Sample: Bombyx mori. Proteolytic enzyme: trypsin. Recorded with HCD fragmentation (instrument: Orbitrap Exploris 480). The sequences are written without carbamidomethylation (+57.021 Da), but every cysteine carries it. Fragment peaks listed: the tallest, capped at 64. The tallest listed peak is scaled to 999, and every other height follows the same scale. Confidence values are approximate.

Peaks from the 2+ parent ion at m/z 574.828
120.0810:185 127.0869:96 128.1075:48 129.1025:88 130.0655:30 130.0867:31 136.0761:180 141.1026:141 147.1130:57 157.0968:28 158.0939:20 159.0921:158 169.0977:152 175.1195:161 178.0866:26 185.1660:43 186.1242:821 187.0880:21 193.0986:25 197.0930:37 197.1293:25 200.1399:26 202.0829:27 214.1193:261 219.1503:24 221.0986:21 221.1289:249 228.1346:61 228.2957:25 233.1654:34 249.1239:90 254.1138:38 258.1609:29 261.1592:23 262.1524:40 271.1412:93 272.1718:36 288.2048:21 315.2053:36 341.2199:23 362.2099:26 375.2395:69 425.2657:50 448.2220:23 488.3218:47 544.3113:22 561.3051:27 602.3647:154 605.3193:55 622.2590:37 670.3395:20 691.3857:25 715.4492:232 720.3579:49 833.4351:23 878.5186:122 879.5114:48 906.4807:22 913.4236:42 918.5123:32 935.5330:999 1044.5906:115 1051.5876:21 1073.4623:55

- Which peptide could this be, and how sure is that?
  NVGYLNIISR
Posterior probability: 99%

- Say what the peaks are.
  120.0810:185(unknown) 127.0869:96(unknown) 128.1075:48(unknown) 129.1025:88(internal VG-28) 130.0655:30(unknown) 130.0867:31(unknown) 136.0761:180(imm Y) 141.1026:141(unknown) 147.1130:57(unknown) 157.0968:28(internal VG) 158.0939:20(y1-17) 159.0921:158(unknown) 169.0977:152(unknown) 175.1195:161(y1) 178.0866:26(unknown) 185.1660:43(unknown) 186.1242:821(a2) 187.0880:21(unknown) 193.0986:25(unknown) 197.0930:37(b2-17) 197.1293:25(unknown) 200.1399:26(internal LN-28) 202.0829:27(unknown) 214.1193:261(b2) 219.1503:24(unknown) 221.0986:21(unknown) 221.1289:249(unknown) 228.1346:61(internal LN) 228.2957:25(unknown) 233.1654:34(unknown) 249.1239:90(unknown) 254.1138:38(b3-17) 258.1609:29(unknown) 261.1592:23(unknown) 262.1524:40(y2) 271.1412:93(b3) 272.1718:36(unknown) 288.2048:21(unknown) 315.2053:36(unknown) 341.2199:23(internal LNI) 362.2099:26(unknown) 375.2395:69(y3) 425.2657:50(unknown) 448.2220:23(internal GYLN) 488.3218:47(y4) 544.3113:22(unknown) 561.3051:27(unknown) 602.3647:154(y5) 605.3193:55(unknown) 622.2590:37(unknown) 670.3395:20(unknown) 691.3857:25(unknown) 715.4492:232(y6) 720.3579:49(unknown) 833.4351:23(unknown) 878.5186:122(y7) 879.5114:48(unknown) 906.4807:22(unknown) 913.4236:42(unknown) 918.5123:32(y8-17) 935.5330:999(y8) 1044.5906:115(unknown) 1051.5876:21(unknown) 1073.4623:55(unknown)

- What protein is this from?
  phenylalanine 4-monooxygenase (101742825, A0A8R1WLS8), residues 121 to 130; number of other genes with the same peptide: 1.

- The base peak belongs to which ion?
  Peak m/z 935.5330 -> y8: the last 8 residues (GYLNIISR), charge 1+.